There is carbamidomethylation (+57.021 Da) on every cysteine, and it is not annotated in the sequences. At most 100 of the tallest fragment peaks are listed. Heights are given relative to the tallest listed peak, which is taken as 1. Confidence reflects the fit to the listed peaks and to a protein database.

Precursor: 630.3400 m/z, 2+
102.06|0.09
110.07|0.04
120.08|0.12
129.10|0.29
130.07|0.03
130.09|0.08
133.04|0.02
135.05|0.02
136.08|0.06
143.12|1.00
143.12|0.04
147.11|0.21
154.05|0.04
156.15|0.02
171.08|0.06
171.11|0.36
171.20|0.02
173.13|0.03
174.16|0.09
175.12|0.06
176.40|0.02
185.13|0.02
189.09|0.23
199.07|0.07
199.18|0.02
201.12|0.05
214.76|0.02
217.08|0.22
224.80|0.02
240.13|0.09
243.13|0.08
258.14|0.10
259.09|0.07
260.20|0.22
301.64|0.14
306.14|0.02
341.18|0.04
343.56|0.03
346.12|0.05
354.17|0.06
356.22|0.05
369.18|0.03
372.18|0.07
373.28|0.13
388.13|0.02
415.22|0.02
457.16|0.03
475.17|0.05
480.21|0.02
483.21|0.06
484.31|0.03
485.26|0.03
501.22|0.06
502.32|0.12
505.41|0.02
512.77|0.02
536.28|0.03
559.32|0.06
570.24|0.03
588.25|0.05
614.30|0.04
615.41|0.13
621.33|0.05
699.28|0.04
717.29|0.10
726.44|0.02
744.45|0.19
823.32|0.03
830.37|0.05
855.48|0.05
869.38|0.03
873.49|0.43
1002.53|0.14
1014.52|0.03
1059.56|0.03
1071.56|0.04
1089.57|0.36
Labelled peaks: 147.11 -> y1 +K | 260.20 -> y2 +L | 373.28 -> y3 +I | 502.32 -> y4 +E | 615.41 -> y5 +L | 744.45 -> y6 +E | 873.49 -> y7 +E | 1002.53 -> y8 +E | 1089.57 -> y9 +S | 171.11 -> b2 +GL | 258.14 -> b3 +S | 129.10 -> y1-H2O | 130.09 -> y1-NH3 | 484.31 -> y4-H2O | 726.44 -> y6-H2O | 855.48 -> y7-H2O | 1071.56 -> y9-H2O | 536.28 -> y9-H2O++ | 240.13 -> b3-H2O | 369.18 -> b4-H2O | 869.38 -> b8-H2O | 143.12 -> a2 | 621.33 -> parent-H2O++ | 173.13 -> internal LS-CO | 189.09 -> internal SE-CO | 199.07 -> internal SE-H2O | 201.12 -> internal LS | 217.08 -> internal SE | 243.13 -> internal EL | 259.09 -> internal EE | 346.12 -> internal SEE | 354.17 -> internal EEL-H2O | 356.22 -> internal LEI | 372.18 -> internal EEL | 388.13 -> internal EEE | 475.17 -> internal SEEE | 485.26 -> internal ELEI | 501.22 -> internal EEEL | 102.06 -> immonium E
Peptide call: GLSEEELEILK, 99%
Mods: none
Chemical formula: C55H94N12O21
Theoretical neutral mass: 1258.6656 Da
Mass error: -0.2 ppm
Bond coverage: 9 of 10
Neutral mass: 1258.665 Da

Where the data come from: This one is from Xenopus laevis. Peptides were produced with trypsin as the protease. Instrument: Q Exactive HF-X, HCD.